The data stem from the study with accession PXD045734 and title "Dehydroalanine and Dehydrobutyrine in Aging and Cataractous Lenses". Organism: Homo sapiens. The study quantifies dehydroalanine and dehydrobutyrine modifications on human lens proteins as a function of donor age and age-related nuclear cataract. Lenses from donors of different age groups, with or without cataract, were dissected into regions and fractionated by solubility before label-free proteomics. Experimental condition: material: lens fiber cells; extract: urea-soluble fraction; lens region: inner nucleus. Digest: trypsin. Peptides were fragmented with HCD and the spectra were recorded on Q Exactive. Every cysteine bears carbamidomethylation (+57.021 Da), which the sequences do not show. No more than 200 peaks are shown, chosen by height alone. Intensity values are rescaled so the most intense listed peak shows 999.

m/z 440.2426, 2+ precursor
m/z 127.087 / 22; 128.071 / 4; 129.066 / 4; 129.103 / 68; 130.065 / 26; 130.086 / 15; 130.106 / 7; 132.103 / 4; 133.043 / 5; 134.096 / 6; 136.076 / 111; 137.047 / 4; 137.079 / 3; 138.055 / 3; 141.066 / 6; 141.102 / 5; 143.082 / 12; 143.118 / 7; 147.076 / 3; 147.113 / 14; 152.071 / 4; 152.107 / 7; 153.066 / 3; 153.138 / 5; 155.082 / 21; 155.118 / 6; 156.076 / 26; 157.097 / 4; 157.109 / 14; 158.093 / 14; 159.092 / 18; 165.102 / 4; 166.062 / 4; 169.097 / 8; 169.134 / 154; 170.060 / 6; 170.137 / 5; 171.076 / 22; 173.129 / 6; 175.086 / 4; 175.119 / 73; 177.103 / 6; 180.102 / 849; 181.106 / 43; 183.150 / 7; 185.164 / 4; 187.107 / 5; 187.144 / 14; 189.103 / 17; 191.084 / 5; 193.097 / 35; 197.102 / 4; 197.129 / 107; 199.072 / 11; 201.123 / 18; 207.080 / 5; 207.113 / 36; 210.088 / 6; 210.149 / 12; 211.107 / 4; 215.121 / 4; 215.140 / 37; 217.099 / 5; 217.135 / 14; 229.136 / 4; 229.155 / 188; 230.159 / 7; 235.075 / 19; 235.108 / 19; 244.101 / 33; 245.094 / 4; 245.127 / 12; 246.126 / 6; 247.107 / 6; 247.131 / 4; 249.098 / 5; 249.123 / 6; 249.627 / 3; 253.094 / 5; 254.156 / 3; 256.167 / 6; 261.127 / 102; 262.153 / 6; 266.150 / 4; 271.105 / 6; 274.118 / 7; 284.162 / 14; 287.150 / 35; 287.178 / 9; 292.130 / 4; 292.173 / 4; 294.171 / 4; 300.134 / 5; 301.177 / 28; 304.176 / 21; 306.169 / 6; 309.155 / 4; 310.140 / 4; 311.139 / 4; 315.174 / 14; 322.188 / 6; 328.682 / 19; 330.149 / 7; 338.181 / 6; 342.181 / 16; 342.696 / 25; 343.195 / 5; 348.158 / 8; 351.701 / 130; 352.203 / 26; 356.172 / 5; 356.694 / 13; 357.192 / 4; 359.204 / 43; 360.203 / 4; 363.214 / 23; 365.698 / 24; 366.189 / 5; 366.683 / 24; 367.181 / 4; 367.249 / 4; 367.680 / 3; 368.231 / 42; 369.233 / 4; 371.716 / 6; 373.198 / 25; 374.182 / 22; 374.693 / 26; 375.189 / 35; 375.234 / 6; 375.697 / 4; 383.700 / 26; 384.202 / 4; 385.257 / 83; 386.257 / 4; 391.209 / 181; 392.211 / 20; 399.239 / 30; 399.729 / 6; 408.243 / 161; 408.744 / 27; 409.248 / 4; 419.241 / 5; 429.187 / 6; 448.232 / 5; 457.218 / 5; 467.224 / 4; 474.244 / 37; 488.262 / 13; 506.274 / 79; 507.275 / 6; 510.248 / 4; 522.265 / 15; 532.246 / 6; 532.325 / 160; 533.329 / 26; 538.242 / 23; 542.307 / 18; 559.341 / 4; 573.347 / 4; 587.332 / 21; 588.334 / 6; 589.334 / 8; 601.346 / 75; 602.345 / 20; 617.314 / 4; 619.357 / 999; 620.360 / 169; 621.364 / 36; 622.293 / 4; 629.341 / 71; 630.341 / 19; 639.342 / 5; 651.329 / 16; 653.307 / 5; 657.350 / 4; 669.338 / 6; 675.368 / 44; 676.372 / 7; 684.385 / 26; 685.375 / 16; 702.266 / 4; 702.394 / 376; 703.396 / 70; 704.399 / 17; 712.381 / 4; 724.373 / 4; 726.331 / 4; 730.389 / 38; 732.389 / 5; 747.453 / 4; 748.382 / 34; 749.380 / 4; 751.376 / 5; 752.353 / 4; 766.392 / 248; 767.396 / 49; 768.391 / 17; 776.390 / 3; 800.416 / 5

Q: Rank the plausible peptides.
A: LM[+15.9949]SFRPI (prob. 99%)

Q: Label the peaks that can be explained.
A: y1 132.103, b2-CH4SO 197.129, y2 229.155, y2 13C 230.159, b2 261.127, b3-CH4SO 284.162, y5-H2O^2+ 301.177, b3-H2O 330.149, b3 348.158, y6-CH4SO^2+ 351.701, y6-CH4SO^2+ 13C 352.203, y3-NH3 368.231, y3-NH3 13C 369.233, internal-SFR-H2O 373.198, b6^2+ 374.693, y6-NH3^2+ 375.189, y6^2+ 383.700, y6^2+ 13C 384.202, y3 385.257, y3 13C 386.257, internal-SFR 391.209, internal-SFR 13C 392.211, p-CH4SO^2+ 408.243, p-CH4SO^2+ 13C 408.744, p-CH4SO^2+ 13C2 409.248, internal-SFRP 488.262, y4 532.325, y4 13C 533.329, internal-M[+15.9949]SFR 538.242, b5-CH4SO 587.332, b5-CH4SO 13C 588.334, y5-H2O 601.346, y5-H2O 13C 602.345, y5 619.357, y5 13C 620.360, y5 13C2 621.364, b5 651.329, b6-CH4SO 684.385, y6-CH4SO 702.394, y6-CH4SO 13C 703.396, y6-CH4SO 13C2 704.399, b6 748.382, b6 13C 749.380, y6 766.392, y6 13C 767.396

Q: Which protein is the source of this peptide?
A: Beta-crystallin A3 (CRYBA1, P05813), residues 110 to 116 (not unique: other genes encoding it, 1).